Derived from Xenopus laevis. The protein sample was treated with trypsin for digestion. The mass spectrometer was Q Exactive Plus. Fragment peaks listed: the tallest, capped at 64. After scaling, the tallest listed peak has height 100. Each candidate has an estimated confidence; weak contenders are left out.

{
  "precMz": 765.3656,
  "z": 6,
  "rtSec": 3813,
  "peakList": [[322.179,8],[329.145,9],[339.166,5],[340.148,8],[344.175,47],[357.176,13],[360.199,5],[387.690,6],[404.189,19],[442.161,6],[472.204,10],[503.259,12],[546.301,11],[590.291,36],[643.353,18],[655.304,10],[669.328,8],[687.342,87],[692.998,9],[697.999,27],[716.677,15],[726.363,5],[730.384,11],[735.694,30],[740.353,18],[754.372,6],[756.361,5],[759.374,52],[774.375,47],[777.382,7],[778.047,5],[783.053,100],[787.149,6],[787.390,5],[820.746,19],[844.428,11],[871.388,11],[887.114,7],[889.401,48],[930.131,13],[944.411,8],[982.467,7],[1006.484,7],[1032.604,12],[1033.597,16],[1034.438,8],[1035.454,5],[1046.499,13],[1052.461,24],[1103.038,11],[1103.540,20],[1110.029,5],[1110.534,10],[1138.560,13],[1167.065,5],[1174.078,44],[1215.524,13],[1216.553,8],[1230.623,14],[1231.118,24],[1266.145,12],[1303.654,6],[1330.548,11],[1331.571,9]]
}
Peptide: KHEAFESDLAAHQDRVEQIAAIAQELNELDYYDSPSVNDR
Probability correct: 90%
Chemical formula: C197H300N56O71; Monoisotopic mass: 4586.1586 Da; Precursor mass error: -1.9 ppm; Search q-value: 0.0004; Residues the ladder does not order: K1-D8, L9-E17, L26-L29, N38-R40
Peak assignments: [(329.145, "internal-AQE"), (339.166, "internal-VEQ-H2O"), (344.175, "y6++"), (357.176, "internal-VEQ"), (387.690, "y7++"), (404.189, "y3"), (442.161, "internal-DYY"), (472.204, "internal-NELD"), (503.259, "y4"), (590.291, "y5"), (669.328, "y6-H2O"), (687.342, "y6"), (697.999, "b18+++"), (735.694, "b19+++"), (756.361, "y7-H2O"), (759.374, "b20+++"), (774.375, "y7"), (783.053, "b21+++"), (820.746, "b22+++"), (844.428, "b23+++"), (871.388, "y8-H2O"), (887.114, "b24+++"), (889.401, "y8"), (930.131, "b25+++"), (944.411, "b8"), (982.467, "b17++"), (1046.499, "b18++"), (1052.461, "y9"), (1103.038, "b19++"), (1103.540, "b19++ 13C"), (1110.534, "b10-H2O"), (1138.560, "b20++"), (1174.078, "b21++"), (1215.524, "y10"), (1230.623, "b22++"), (1231.118, "b22++ 13C"), (1266.145, "b23++"), (1330.548, "y11")]